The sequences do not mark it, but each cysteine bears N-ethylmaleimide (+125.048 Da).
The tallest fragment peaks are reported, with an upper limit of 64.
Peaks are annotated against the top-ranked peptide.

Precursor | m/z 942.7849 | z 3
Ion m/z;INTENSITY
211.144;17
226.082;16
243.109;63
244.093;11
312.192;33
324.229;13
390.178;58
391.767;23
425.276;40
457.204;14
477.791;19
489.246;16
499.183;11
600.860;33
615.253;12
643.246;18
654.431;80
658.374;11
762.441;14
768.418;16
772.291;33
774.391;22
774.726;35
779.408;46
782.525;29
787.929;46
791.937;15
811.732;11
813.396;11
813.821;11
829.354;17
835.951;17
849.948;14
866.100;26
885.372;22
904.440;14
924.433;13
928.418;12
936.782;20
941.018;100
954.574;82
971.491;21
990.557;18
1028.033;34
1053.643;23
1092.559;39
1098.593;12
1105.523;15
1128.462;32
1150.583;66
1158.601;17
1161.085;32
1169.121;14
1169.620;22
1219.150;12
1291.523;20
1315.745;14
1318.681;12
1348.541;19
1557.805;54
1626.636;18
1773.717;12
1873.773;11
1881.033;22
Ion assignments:
* 654.431 = y6
* 782.525 = y7 +K
* 391.767 = y7++
* 954.574 = y9 +GD
* 477.791 = y9++
* 1053.643 = y10 +V
* 600.860 = y11++ +F
* 1315.745 = y12 +D
* 658.374 = y12++
* 768.418 = y14++ +GY
* 849.948 = y15++ +Y
* 971.491 = y17++ +NE
* 1028.033 = y18++ +L
* 1092.559 = y19++ +E
* 1161.085 = y20++ +H
* 866.100 = y22+++ +FQ
* 904.440 = y23+++ +D
* 643.246 = b5
* 772.291 = b6 +E
* 885.372 = b7 +L
* 1128.462 = b9 +NE
* 1291.523 = b10 +Y
* 1348.541 = b11 +G
* 1626.636 = b13 +YD
* 813.821 = b13++
* 1773.717 = b14 +F
* 615.253 = a5
* 936.782 = precursor-H2O+++
* 226.082 = internal NE-H2O
* 244.093 = internal NE
* 499.183 = internal YGYD
What it could be:
1. DDFQHELNEYGYDFVGDKPVVLAR	secure, 99%
Modifications: none
Calculated mass: 2825.3297 Da
Error: +1.1 ppm
Backbone bonds with an ion: 15 of 23
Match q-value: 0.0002
Observed mass: 2825.333 Da

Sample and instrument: The sample was taken from Drosophila melanogaster. Recorded for this sample: strain: S2R+; material: cells; silac mix: Hakai knockdown (heavy) vs lacZ control knockdown (light), forward. Protease: trypsin. Fragmentation: HCD; instrument: Q Exactive Plus.